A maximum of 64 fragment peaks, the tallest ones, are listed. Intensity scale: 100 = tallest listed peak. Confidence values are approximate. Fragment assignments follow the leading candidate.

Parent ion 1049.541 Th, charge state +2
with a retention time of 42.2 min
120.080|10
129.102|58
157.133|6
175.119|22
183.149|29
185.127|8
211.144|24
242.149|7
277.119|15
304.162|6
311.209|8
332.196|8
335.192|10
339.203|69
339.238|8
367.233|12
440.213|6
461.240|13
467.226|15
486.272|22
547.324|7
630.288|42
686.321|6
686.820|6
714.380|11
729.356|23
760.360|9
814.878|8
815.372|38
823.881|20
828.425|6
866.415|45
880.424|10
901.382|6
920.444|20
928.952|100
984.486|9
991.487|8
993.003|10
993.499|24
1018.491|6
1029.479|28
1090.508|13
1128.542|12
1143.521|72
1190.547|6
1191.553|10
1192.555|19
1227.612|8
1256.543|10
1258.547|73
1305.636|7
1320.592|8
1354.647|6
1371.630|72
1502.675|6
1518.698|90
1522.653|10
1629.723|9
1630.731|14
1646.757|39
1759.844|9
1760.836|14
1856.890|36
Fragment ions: 120.080 is imm. F, 175.119 is y1, 183.149 is PL-CO internal, 211.144 is PL internal, 242.149 is LQ internal, 304.162 is y2, 339.203 is PLQ internal, 339.238 is b3, 467.226 is y3, 486.272 is PLQF internal, 630.288 is y4, 686.321 is y10 2+, 686.820 is y10 2+ M+1, 714.380 is PLQFLD internal, 729.356 is y5, 814.878 is y12-H2O 2+, 815.372 is y12-NH3 2+, 823.881 is y12 2+, 866.415 is y6, 880.424 is y13 2+, 920.444 is y14-NH3 2+, 928.952 is y14 2+, 984.486 is y15-NH3 2+, 993.003 is y15 2+, 1029.479 is y7, 1143.521 is y8, 1258.547 is y9, 1371.630 is y10, 1518.698 is y11, 1629.723 is y12-NH3, 1630.731 is y12-NH3 M+1, 1646.757 is y12, 1759.844 is y13, 1760.836 is y13 M+1, 1856.890 is y14
Proposed sequence: IKPLQFLDNYHVYYER [99%]
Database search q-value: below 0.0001 | Observed mass: 2097.067 Da

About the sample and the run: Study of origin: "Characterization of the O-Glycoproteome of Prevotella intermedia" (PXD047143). The sample was prepared from Prevotella intermedia ATCC 25611 = DSM 20706. Digestion protease: trypsin. The instrument in this experiment was Orbitrap Fusion Lumos.